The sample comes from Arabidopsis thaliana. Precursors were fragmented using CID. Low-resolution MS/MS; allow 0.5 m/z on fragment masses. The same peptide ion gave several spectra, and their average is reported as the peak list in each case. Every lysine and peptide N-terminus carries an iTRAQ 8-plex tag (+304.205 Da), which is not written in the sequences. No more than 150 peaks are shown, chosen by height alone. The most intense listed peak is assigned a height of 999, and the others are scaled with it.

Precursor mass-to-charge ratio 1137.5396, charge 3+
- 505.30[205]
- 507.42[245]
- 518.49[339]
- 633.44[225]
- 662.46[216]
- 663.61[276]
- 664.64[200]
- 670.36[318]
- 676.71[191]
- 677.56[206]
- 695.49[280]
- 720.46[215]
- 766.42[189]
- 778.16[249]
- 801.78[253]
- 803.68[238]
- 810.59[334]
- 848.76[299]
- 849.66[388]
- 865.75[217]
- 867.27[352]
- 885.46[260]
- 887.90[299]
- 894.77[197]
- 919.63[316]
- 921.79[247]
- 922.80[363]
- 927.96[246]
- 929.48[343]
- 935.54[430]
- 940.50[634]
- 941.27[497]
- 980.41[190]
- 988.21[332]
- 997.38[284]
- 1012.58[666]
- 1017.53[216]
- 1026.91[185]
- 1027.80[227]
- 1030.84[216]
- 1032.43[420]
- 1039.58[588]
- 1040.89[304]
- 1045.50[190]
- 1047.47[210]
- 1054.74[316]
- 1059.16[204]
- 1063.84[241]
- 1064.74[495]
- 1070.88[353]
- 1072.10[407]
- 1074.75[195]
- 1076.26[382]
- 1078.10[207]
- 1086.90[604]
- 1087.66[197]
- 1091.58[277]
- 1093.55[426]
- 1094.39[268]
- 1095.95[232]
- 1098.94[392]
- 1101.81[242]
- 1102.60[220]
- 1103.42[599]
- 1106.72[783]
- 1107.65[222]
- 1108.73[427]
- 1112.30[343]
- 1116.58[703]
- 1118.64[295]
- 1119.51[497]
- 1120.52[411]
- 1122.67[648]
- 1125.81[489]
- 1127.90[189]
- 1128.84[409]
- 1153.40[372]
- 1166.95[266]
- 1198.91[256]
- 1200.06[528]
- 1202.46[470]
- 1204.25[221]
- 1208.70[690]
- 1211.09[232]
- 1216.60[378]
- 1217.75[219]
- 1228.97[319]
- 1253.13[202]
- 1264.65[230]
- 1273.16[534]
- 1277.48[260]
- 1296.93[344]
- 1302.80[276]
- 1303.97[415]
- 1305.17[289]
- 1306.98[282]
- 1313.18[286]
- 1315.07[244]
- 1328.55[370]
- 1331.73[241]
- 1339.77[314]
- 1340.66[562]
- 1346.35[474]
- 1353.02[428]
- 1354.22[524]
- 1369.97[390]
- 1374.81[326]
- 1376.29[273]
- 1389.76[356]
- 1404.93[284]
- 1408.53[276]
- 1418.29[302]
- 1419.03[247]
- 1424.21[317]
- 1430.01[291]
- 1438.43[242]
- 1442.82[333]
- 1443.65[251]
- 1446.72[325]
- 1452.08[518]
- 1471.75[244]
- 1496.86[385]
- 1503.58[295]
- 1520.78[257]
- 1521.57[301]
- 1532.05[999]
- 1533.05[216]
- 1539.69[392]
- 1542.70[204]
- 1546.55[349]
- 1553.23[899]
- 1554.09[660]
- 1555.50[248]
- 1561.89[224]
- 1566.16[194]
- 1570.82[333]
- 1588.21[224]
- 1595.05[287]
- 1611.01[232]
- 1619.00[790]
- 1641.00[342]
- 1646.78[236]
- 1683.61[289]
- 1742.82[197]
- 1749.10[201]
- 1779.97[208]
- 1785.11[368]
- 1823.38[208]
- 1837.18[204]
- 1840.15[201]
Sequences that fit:
1) QMVTTFGM[Oxidation]SDIGPWSLMDSSAQSDVIMR: 85%
2) QM[Oxidation]VTTFGMSDIGPWSLMDSSAQSDVIMR: 10%
Mods: oxidation on M8
Molecular formula: C138[13C]7H232N37[15N]O48S4
Calculated mass: 3409.5969 Da
Species: Arabidopsis thaliana
Fragment assignments (first sequence): 1532.05 -> b11 | 1553.23 -> b26(2+) | 1619.00 -> b27(2+) | 1208.70 -> y11 | 1012.58 -> b6 | 940.50 -> y17(2+) | 1200.06 -> y22(2+) | 1346.35 -> b22(2+) | 1093.55 -> y10 | 1539.69 -> y14 | 1496.86 -> b25(2+) | 1216.60 -> b8 | 1389.76 -> b23(2+) | 518.49 -> y4 | 1374.81 -> y25(2+) | 1424.21 -> y26(2+) | 1054.74 -> y19(2+) | 919.63 -> y8 | 1339.77 -> y12 | 997.38 -> y18(2+) | 663.61 -> b3 | 1094.39 -> y10+i | 1438.43 -> b24-H2O(2+) | 1027.80 -> b16-H2O(2+) | 633.44 -> y5 | 1217.75 -> b8+i | 865.75 -> b5 | 1533.05 -> b11+i | 720.46 -> y6 | 980.41 -> b15(2+)